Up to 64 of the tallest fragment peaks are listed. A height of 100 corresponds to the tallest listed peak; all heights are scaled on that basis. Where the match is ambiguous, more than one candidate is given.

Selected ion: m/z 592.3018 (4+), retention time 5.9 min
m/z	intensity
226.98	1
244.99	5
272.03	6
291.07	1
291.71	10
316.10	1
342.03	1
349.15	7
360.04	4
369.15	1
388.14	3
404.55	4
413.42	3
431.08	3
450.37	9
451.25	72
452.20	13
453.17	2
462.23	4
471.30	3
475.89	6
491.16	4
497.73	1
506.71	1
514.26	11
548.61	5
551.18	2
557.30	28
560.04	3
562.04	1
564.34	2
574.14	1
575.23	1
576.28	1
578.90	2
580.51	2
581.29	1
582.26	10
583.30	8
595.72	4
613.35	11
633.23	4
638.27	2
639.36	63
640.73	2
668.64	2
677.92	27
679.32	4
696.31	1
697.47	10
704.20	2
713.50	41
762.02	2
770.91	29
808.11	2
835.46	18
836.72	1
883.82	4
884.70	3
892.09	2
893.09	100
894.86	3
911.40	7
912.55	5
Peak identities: y1+ (451.25), y2+ (582.26), y2++ (291.71), y3+ (697.47), y3++ (349.15), y5++ (471.30), b5++ (613.35), b6++ (677.92), b7++ (713.50), b8++ (770.91), b10++ (893.09), y3-H2O+ (679.32), b9++ or b2-NH3+ (835.46), y1+ M+1 (452.20)
Proposed sequence: [+304.2054]-K[+304.2054]DEDEEADEDMK[+304.2054]
Reliability: secure
Modified residues: an iTRAQ 8-plex tag on the N-terminus, an iTRAQ 8-plex tag on K1 and an iTRAQ 8-plex tag on K12 | Mass error: +2.4 ppm | Bonds covered: 7 of 11 | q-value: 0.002 | Source protein: Proteasome subunit alpha type-3 (PRE9, P23638) | Taxon: Saccharomyces cerevisiae | Neutral mass: 2365.178 Da

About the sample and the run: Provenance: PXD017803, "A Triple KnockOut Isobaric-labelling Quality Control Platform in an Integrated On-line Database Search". The sample originates from Saccharomyces cerevisiae. Digestion of the proteins employed trypsin. MS/MS fragmentation: CID. Fragment masses are of low resolution, good to about 0.5 m/z.